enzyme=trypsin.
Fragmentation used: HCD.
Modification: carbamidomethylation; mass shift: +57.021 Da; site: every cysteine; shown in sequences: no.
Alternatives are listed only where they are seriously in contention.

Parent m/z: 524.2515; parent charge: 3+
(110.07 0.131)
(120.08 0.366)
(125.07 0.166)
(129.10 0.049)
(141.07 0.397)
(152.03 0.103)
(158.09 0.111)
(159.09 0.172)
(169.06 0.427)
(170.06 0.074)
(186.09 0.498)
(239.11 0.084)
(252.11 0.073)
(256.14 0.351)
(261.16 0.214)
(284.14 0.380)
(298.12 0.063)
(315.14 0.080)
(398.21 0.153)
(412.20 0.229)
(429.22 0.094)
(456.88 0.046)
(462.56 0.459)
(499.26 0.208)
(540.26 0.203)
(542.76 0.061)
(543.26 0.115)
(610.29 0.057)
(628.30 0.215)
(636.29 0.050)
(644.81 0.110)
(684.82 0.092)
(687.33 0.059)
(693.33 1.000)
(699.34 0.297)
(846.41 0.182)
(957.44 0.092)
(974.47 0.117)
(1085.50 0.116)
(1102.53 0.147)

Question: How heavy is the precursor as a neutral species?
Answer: M = (m/z − 1.00728) × 3 = 1569.733 Da.

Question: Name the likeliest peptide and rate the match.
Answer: ANPWQQFAETHNK
Est. probability: 99%

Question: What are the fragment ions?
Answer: 110.07 is H immonium | 120.08 is F immonium | 129.10 is y1-18 | 158.09 is a2 | 159.09 is W immonium | 169.06 is b2-17 | 186.09 is b2 | 239.11 is internal-TH | 252.11 is internal-HN | 256.14 is internal-PW-28 | 261.16 is y2 | 284.14 is internal-PW | 315.14 is internal-WQ | 398.21 is y3 | 412.20 is internal-PWQ | 462.56 is y11^3 | 499.26 is y4 | 540.26 is internal-PWQQ | 542.76 is y9-18^2 | 543.26 is y9-17^2 | 610.29 is y5-18 | 628.30 is y5 | 636.29 is y10-17^2 | 644.81 is y10^2 | 684.82 is y11-17^2 | 687.33 is internal-PWQQF | 693.33 is y11^2 | 699.34 is y6 | 846.41 is y7 | 957.44 is y8-17 | 974.47 is y8 | 1085.50 is y9-17 | 1102.53 is y9